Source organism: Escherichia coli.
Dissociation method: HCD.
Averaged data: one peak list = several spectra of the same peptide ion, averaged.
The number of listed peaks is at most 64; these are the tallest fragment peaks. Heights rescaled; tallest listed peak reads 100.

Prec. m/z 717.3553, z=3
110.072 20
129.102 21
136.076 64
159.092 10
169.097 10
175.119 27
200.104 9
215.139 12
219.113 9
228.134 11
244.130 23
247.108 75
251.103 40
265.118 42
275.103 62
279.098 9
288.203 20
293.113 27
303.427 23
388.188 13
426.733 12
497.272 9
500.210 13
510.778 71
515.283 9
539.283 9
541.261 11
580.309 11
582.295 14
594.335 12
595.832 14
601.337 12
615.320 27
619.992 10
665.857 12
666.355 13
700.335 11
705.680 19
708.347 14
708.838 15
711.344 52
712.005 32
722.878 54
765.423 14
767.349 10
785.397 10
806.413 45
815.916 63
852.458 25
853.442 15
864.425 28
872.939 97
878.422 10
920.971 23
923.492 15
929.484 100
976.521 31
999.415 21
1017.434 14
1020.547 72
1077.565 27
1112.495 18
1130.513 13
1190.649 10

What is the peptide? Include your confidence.
1) ELDSHGQYSLPASGKYELR (confidence 99%)

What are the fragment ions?
110.07 is imm H, 136.08 is imm Y, 175.12 is y1, 215.14 is a2, 288.20 is y2, 426.73 is y7^2, 500.21 is b9-H2O^2, 510.78 is y9^2, 580.31 is y4, 765.42 is y6, 852.46 is y7, 853.44 is y15^2, 923.49 is y8, 999.42 is b9-H2O, 1017.43 is b9, 1020.55 is y9, 1112.50 is b10-H2O, 1130.51 is b10

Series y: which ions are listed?
y1, y2, y4, y6, y7, y8, y9 and y15.